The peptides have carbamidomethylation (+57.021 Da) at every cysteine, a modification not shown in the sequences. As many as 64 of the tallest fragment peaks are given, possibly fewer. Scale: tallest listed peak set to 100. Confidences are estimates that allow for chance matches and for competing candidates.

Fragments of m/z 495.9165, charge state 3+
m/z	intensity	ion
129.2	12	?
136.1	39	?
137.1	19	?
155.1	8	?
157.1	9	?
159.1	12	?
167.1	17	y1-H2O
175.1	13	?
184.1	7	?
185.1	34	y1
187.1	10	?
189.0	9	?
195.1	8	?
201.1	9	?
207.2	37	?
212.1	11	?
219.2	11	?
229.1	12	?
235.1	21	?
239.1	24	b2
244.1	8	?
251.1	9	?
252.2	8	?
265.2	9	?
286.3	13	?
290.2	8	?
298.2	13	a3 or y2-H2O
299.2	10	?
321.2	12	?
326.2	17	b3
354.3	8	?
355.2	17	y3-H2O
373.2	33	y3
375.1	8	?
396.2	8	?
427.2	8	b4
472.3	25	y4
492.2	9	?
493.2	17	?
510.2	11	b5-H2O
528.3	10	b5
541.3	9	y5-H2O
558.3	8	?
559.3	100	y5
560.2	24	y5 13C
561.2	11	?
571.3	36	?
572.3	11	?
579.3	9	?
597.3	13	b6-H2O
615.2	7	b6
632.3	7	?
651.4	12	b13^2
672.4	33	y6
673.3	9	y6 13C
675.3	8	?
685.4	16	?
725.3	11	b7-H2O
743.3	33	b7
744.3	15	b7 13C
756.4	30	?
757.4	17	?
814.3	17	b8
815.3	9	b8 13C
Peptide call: THSTTSQAISVGMR[+10.0083] (prob. 99%)
Mods: a heavy SILAC label on R14; Share of listed intensity explained: 49%; Bond coverage: 11 of 13; Protein's organism: Homo sapiens; Observed mass: 1484.728 Da

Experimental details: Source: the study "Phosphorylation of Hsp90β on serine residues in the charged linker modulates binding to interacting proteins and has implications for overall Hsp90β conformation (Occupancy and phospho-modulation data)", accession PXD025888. The analysed material came from Homo sapiens. Source instrument: Orbitrap Fusion. Fragments were measured at unit resolution, so match them within 0.5 m/z.